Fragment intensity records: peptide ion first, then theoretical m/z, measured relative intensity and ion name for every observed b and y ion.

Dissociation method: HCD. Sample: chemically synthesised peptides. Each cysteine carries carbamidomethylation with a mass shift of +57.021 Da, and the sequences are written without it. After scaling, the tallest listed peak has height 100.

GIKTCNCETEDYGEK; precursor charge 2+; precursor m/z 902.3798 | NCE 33
496.240 | 100.0 [y4+]
333.177 | 58.5 [y3+]
611.267 | 37.7 [y5+]
147.113 | 29.3 [y1+]
841.357 | 21.9 [y7+]
740.310 | 21.8 [y6+]
171.113 | 17.8 [b2+]

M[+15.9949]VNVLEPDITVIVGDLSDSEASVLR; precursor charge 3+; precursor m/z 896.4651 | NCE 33
1248.607 | 100.0 [y12+]
175.119 | 81.9 [y1+]
963.474 | 73.3 [y9+]
1076.558 | 72.3 [y10+]
702.349 | 56.7 [b6+]
876.442 | 46.2 [y8+]
761.415 | 41.3 [y7+]
1191.585 | 35.0 [y11+]
288.203 | 34.3 [y2+]
1347.675 | 33.9 [y13+]
573.307 | 33.2 [b5+]
361.154 | 31.3 [b3+]
460.222 | 30.4 [b4+]
545.341 | 21.9 [y5+]
1460.759 | 20.5 [y14+]
914.429 | 17.0 [b8+]
247.111 | 16.5 [b2+]

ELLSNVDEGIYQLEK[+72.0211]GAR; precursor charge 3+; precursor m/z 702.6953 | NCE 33
745.420 | 100.0 [y6+]
632.336 | 79.2 [y5+]
1036.542 | 74.8 [y8+]
873.479 | 57.2 [y7+]
175.119 | 54.1 [y1+]
303.178 | 39.0 [y3+]
503.294 | 35.6 [y4+]
243.134 | 31.2 [b2+]
957.452 | 17.5 [b9+]
1206.648 | 16.6 [y10+]
246.156 | 11.7 [y2+]
656.361 | 9.7 [b6+]
1450.717 | 8.5 [y12+]
356.218 | 7.1 [b3+]

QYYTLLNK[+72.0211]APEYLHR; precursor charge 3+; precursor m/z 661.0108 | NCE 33
814.421 | 100.0 [y6+]
885.458 | 27.0 [y7+]
407.714 | 16.0 [y6++]
588.325 | 14.3 [y4+]
175.119 | 11.5 [y1+]
1199.617 | 8.6 [y9+]
1085.574 | 7.3 [y8+]
717.368 | 7.2 [y5+]
896.451 | 6.3 [b7+]
312.178 | 5.6 [y2+]
425.262 | 4.5 [y3+]
292.129 | 4.0 [b2+]
1312.701 | 2.9 [y10+]
455.193 | 2.8 [b3+]
656.854 | 2.4 [y10++]
782.408 | 1.9 [b6+]
669.324 | 1.8 [b5+]
600.312 | 1.7 [y9++]
443.233 | 1.5 [y7++]
713.396 | 1.4 [y11++]
556.240 | 1.1 [b4+]
543.291 | 1.0 [y8++]
1096.567 | 0.9 [b8+]
548.787 | 0.8 [b8++]
763.920 | 0.8 [y12++]
294.666 | 0.7 [y4++]

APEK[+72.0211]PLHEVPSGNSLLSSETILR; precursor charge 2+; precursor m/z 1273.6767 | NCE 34
1473.791 | 100.0 [y14+]
974.494 | 38.3 [b8+]
498.256 | 37.4 [b4+]
175.119 | 34.0 [y1+]
1572.859 | 25.2 [y15+]
1073.537 | 25.1 [b20++]
1073.563 | 25.1 [b9+]
1701.902 | 21.3 [y16+]
845.452 | 18.1 [b7+]
298.140 | 16.2 [b3+]
502.335 | 15.4 [y4+]
169.097 | 14.5 [b2+]
1838.961 | 13.0 [y17+]
1031.609 | 10.5 [y9+]
708.393 | 9.9 [b6+]

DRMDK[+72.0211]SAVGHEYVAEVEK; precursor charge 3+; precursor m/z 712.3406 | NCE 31
880.899 | 100.0 [b15++]
147.113 | 84.1 [y1+]
649.793 | 68.6 [b11++]
1032.478 | 61.5 [b9+]
780.859 | 59.6 [b13++]
837.435 | 55.1 [y7+]
585.272 | 54.9 [b10++]
403.176 | 53.3 [b3+]
403.179 | 53.3 [b6++]
731.325 | 50.9 [b12++]
375.224 | 43.2 [y3+]
876.388 | 38.6 [b7+]
816.378 | 36.7 [b14++]
276.155 | 35.4 [y2+]
966.478 | 35.1 [y8+]
580.783 | 30.9 [y10++]
975.456 | 24.3 [b8+]
552.272 | 24.0 [y9++]
575.304 | 23.4 [y5+]
1160.558 | 23.3 [y10+]
518.203 | 22.3 [b4+]
674.372 | 20.0 [y6+]
930.433 | 18.5 [b16++]
994.955 | 12.5 [b17++]
805.351 | 11.4 [b6+]
630.317 | 11.0 [y11++]
1103.537 | 11.0 [y9+]
932.443 | 9.7 [y16++]
718.319 | 8.9 [b5+]
809.410 | 7.9 [y14++]
1010.494 | 7.6 [y17++]
1169.537 | 4.7 [b10+]
504.266 | 4.5 [y4+]
288.155 | 3.5 [y5++]
438.698 | 3.2 [b7++]
272.135 | 2.2 [b2+]
516.743 | 2.1 [b9++]
709.352 | 1.6 [y13++]
1259.627 | 1.5 [y11+]
1461.643 | 0.6 [b12+]
202.092 | 0.4 [b3++]
1298.579 | 0.4 [b11+]

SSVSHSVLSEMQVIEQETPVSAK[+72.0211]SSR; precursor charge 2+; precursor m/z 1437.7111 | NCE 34
903.489 | 100.0 [y8+]
585.263 | 86.4 [b6+]
797.415 | 68.1 [b8+]
684.331 | 66.5 [b7+]
707.368 | 52.1 [y6+]
1503.765 | 49.2 [y13+]
1004.537 | 40.2 [y9+]
1390.681 | 38.5 [y12+]
1261.638 | 36.4 [y11+]
1133.580 | 36.1 [y10+]
175.119 | 35.9 [y1+]
498.231 | 35.3 [b5+]
1602.833 | 31.9 [y14+]
1144.530 | 25.2 [b11+]
1272.589 | 24.0 [b12+]
1730.892 | 22.9 [y15+]
349.183 | 22.7 [y3+]
1484.741 | 18.7 [b14+]
1371.657 | 16.8 [b13+]
549.299 | 13.1 [y4+]
620.336 | 12.7 [y5+]

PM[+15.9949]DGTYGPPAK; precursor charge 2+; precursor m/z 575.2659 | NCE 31
905.436 | 100.0 [y9+]
147.113 | 94.7 [y1+]
245.095 | 81.5 [b2+]
412.255 | 74.4 [y4+]
469.277 | 55.1 [y5+]
315.203 | 48.1 [y3+]
790.409 | 45.0 [y8+]
632.340 | 44.8 [y6+]
1052.472 | 40.9 [y10+]
360.122 | 31.9 [b3+]
738.276 | 31.7 [b7+]
733.388 | 24.5 [y7+]
235.142 | 17.8 [y5++]
526.740 | 15.6 [y10++]
417.144 | 13.5 [b4+]
218.150 | 13.0 [y2+]
835.329 | 8.6 [b8+]
681.255 | 6.0 [b6+]
1003.419 | 2.9 [b10+]

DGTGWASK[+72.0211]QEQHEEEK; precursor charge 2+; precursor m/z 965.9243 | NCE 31
1343.607 | 100.0 [y10+]
1414.645 | 78.2 [y11+]
671.299 | 76.7 [y5+]
517.204 | 62.8 [b5+]
276.155 | 59.9 [y2+]
1056.459 | 49.6 [y8+]
147.113 | 46.0 [y1+]
829.376 | 45.9 [y13++]
588.241 | 38.5 [b6+]
331.125 | 38.4 [b4+]
534.241 | 37.8 [y4+]
1256.575 | 34.5 [y9+]
672.307 | 30.1 [y10++]
928.401 | 30.0 [y7+]
405.198 | 18.7 [y3+]
875.389 | 18.5 [b8+]
274.103 | 17.1 [b3+]
800.866 | 14.1 [y12++]
1397.608 | 13.5 [b12+]
675.273 | 13.0 [b7+]
173.056 | 11.1 [b2+]
1003.448 | 10.5 [b9+]
707.826 | 9.9 [y11++]
908.411 | 9.4 [y15++]
438.198 | 5.7 [b8++]
1526.651 | 5.5 [b13+]
1657.745 | 4.3 [y13+]
628.791 | 4.2 [y9++]
528.733 | 2.8 [y8++]
1784.736 | 2.2 [b15+]
1132.491 | 1.3 [b10+]

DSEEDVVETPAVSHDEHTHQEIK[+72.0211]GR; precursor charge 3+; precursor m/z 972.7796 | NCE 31
956.967 | 100.0 [y16++]
1121.546 | 68.8 [y19++]
1072.012 | 50.7 [y18++]
1007.490 | 43.3 [y17++]
675.247 | 39.3 [b6+]
576.178 | 32.1 [b5+]
332.109 | 28.9 [b3+]
461.151 | 24.5 [b4+]
823.388 | 23.9 [y13++]
175.119 | 21.1 [y1+]
802.442 | 20.6 [y6+]
1040.548 | 18.2 [y8+]
872.922 | 14.8 [y14++]
545.341 | 14.7 [y4+]
203.066 | 12.1 [b2+]
1228.594 | 11.7 [y21++]
1306.650 | 11.7 [y10+]
711.342 | 11.5 [y11++]
1421.677 | 8.3 [y11+]
1121.978 | 8.3 [b20++]
779.871 | 7.6 [y12++]
1357.636 | 7.0 [y23++]
1558.736 | 5.5 [y12+]
1057.948 | 4.9 [b19++]
432.257 | 4.6 [y3+]
1177.607 | 4.2 [y9+]
870.366 | 3.9 [b16++]
903.358 | 3.7 [b8+]
939.501 | 3.4 [y7+]
1815.873 | 3.1 [y15+]
1171.080 | 2.7 [y20++]
674.383 | 2.3 [y5+]
1004.405 | 1.1 [b9+]

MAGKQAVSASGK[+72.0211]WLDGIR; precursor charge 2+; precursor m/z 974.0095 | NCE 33
1261.654 | 100.0 [y11+]
345.224 | 39.7 [y3+]
1103.584 | 37.3 [y9+]
1360.722 | 32.1 [y12+]
1174.621 | 26.4 [y10+]
1431.759 | 25.6 [y13+]
1016.552 | 21.5 [y8+]
759.415 | 18.9 [y6+]
175.119 | 14.5 [y1+]
1559.818 | 12.5 [y14+]
460.251 | 10.7 [y4+]
573.336 | 8.6 [y5+]
959.531 | 5.3 [y7+]
288.203 | 1.8 [y2+]

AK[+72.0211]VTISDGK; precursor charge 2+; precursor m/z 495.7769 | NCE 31
719.393 | 100.0 [y7+]
272.160 | 86.3 [b2+]
147.113 | 70.4 [y1+]
620.325 | 66.0 [y6+]
406.193 | 31.1 [y4+]
204.134 | 30.2 [y2+]
460.258 | 17.9 [y8++]
519.277 | 14.9 [y5+]
319.161 | 10.4 [y3+]
371.229 | 9.4 [b3+]
472.277 | 4.7 [b4+]
919.509 | 1.4 [y8+]
360.200 | 1.1 [y7++]
336.700 | 0.9 [b6++]
260.142 | 0.7 [y5++]

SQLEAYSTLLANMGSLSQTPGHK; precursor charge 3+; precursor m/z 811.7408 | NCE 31
216.098 | 100.0 [b2+]
438.246 | 45.0 [y4+]
1011.522 | 36.9 [y10+]
329.182 | 22.0 [b3+]
147.113 | 10.1 [y1+]
529.262 | 9.0 [b5+]
341.193 | 8.4 [y3+]
754.384 | 8.3 [y7+]
1327.642 | 7.9 [y13+]
867.468 | 7.7 [y8+]
1142.562 | 7.3 [y11+]
1109.562 | 6.5 [y21++]
1440.726 | 5.2 [y14+]
539.294 | 4.1 [y5+]
954.500 | 3.3 [y9+]
664.325 | 2.5 [y13++]
458.225 | 2.5 [b4+]
827.933 | 2.3 [y16++]
506.265 | 2.2 [y10++]
667.352 | 1.9 [y6+]
993.489 | 0.9 [b9+]
871.449 | 0.7 [y17++]